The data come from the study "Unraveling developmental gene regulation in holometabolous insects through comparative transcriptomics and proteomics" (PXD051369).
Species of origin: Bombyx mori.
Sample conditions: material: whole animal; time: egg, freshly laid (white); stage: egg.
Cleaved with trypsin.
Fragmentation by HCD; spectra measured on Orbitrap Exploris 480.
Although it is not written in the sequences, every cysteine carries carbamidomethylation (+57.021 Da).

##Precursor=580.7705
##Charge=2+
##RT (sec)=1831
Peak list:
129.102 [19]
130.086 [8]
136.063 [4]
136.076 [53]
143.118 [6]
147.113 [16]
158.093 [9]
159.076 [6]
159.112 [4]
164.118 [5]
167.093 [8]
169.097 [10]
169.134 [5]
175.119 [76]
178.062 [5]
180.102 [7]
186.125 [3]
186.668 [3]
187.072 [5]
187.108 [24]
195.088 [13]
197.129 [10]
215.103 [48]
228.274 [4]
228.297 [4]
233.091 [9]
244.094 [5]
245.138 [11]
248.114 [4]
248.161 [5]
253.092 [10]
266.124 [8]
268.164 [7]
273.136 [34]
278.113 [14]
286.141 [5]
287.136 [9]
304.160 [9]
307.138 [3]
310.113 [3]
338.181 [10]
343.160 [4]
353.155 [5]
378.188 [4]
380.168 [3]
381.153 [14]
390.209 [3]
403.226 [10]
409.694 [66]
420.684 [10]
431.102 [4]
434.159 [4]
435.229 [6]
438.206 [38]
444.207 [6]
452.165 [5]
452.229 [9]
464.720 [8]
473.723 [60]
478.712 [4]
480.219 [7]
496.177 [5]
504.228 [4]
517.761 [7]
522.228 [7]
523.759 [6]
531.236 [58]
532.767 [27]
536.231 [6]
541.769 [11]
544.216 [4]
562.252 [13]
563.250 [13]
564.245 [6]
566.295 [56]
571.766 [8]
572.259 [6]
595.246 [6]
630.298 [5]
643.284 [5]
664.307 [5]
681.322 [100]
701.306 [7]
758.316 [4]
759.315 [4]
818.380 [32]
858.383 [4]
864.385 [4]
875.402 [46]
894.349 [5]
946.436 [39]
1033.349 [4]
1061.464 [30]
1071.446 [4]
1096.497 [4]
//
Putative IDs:
1. VDAGHDYVER: 0.99
Precursor mass error: +0.6 ppm
Matched intensity: 69%
Bond coverage: 9 of 9
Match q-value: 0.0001
Source protein: Cuticle protein (101739502, A0A8R1WKA5)
Position in protein: 346-355
Taxon: Bombyx mori
Annotated peaks: 136.076 -> imm Y | 158.093 -> y1-NH3 | 159.076 -> internal DA-CO | 167.093 -> internal GH-CO | 175.119 -> y1 | 187.072 -> internal DA | 187.108 -> a2 | 195.088 -> internal GH | 215.103 -> b2 | 244.094 -> internal DAG | 253.092 -> internal HD | 266.124 -> internal AGH | 286.141 -> b3 | 287.136 -> y2-NH3 | 304.160 -> y2 | 310.113 -> internal GHD | 343.160 -> b4 | 381.153 -> internal DAGH | 403.226 -> y3 | 409.694 -> y6^2+ | 438.206 -> y7^2+ | 452.229 -> a5 | 464.720 -> y8-H2O^2+ | 473.723 -> y8^2+ | 480.219 -> b5 | 522.228 -> y9-H2O^2+ | 531.236 -> y9^2+ | 566.295 -> y4 | 571.766 -> p-H2O^2+ | 572.259 -> p-NH3^2+ | 595.246 -> b6 | 681.322 -> y5 | 758.316 -> b7 | 818.380 -> y6 | 858.383 -> y7-NH3 | 875.402 -> y7 | 946.436 -> y8 | 1061.464 -> y9